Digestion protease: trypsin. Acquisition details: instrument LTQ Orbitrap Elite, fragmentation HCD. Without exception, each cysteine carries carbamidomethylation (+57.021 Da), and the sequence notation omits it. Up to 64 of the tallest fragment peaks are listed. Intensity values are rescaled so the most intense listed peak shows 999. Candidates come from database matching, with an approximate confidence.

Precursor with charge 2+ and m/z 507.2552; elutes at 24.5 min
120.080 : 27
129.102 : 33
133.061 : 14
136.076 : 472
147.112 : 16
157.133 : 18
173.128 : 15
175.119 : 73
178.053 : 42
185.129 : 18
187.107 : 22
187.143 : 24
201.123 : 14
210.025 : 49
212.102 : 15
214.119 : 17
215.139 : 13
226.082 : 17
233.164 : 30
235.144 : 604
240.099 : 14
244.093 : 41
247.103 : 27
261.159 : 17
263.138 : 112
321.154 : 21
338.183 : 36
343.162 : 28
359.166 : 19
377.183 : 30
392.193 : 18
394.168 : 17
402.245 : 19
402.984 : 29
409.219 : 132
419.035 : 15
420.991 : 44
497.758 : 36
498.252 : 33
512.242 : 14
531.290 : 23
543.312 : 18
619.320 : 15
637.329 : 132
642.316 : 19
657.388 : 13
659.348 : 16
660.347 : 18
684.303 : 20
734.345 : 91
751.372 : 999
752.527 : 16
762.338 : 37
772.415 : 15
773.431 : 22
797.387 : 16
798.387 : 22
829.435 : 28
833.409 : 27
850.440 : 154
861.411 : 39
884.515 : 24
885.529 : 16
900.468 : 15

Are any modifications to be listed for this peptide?
No, none to report.

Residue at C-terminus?
Arginine [R].

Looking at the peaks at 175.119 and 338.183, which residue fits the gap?
The distance between the peaks is 163.064, which fits the residue mass of tyrosine (Y), 163.063.

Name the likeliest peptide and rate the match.
YVNEVAYR [0.99]

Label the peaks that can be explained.
y6 751.37 | a2 235.14 | immonium Y 136.08 | y7 850.44 | y5 637.33 | y3 409.22 | b2 263.14 | y6-NH3 734.35 | y1 175.12 | internal NE 244.09 | y2 338.18 | prec-H2O++ 498.25 | b3 377.18 | internal VNE 343.16 | y7-NH3 833.41 | y2-NH3 321.15 | y3-NH3 392.19 | internal VN 214.12 | internal NE-H2O 226.08 | y5-H2O 619.32

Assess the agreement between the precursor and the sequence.
The calculated m/z comes out at 507.2562, for an error of -1.9 ppm.